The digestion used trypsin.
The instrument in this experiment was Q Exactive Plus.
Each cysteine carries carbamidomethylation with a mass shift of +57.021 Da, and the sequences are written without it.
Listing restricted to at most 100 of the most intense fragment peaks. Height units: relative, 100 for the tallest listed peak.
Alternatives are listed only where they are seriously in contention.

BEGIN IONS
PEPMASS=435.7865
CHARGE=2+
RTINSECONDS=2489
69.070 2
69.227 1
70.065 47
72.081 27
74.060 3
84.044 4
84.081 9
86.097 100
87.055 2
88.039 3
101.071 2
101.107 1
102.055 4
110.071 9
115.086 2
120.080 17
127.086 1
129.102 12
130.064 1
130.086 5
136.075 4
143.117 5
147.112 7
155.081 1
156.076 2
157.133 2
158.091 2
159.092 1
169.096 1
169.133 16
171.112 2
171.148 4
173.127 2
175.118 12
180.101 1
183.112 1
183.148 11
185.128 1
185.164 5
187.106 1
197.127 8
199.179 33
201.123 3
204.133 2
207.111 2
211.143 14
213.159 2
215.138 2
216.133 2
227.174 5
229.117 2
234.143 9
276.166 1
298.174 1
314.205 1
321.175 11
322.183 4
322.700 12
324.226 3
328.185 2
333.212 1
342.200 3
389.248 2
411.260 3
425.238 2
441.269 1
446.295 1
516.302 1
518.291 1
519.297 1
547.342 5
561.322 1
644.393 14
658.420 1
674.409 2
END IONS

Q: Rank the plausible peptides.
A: IIPLISSK
ID confidence: fairly confident, 90%

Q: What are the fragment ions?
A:
70.065,imm. P
84.081,imm. K-NH3
86.097,imm. L/I
101.107,imm. K
129.102,y1-H2O
130.086,y1-NH3
147.112,y1
173.127,internal IS-CO
183.112,internal IS-H2O
183.148,internal IP-CO
199.179,a2
201.123,internal IS
211.143,internal IP
216.133,y2-H2O
227.174,b2
234.143,y2
314.205,internal LIS
321.175,y3
322.700,y6²⁺
324.226,b3
411.260,internal PLIS
547.342,y5
644.393,y6

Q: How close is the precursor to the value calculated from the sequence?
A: That is an error of -0.2 ppm, since the calculated m/z is 435.7866.